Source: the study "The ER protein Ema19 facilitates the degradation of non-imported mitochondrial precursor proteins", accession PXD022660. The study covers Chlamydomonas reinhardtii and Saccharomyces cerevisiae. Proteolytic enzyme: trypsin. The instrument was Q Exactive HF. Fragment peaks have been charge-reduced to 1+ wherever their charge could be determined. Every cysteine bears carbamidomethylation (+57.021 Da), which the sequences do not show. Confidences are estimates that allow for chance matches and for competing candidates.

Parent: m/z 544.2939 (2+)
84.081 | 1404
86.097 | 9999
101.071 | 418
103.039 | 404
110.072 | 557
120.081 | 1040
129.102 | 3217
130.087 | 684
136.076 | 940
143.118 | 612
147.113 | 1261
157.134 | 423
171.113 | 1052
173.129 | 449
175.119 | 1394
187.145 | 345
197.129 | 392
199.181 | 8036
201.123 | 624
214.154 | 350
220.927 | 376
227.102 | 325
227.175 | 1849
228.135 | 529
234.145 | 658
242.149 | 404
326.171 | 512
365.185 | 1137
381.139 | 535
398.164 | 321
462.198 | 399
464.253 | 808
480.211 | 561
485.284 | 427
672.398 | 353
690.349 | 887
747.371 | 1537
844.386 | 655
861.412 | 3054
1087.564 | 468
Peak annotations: {"y1": 147.11, "y2": 234.15, "y3": 365.19, "y4": 464.25, "y6": 690.35, "y7": 747.37, "y8": 861.41, "b2": 227.18, "y1-H2O": 129.10, "y1-NH3": 130.09, "y8-NH3": 844.39, "a2": 199.18, "internal-PE": 227.10, "internal-IN": 228.14, "internal-PEV": 326.17, "internal-NGPE": 398.16, "K-NH3 immonium": 84.08, "L/I immonium": 86.10}
Proposed sequence: LINGPEVMSK (99%)
Mods: none | Molecular formula: C47H82N12O15S | Error: -1.0 ppm | Share of listed intensity explained: 75% | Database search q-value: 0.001 | Species: Saccharomyces cerevisiae | Observed mass: 1086.573 Da | Specificity: one end was not made by the enzyme | Stretches of unproven order: P5-E6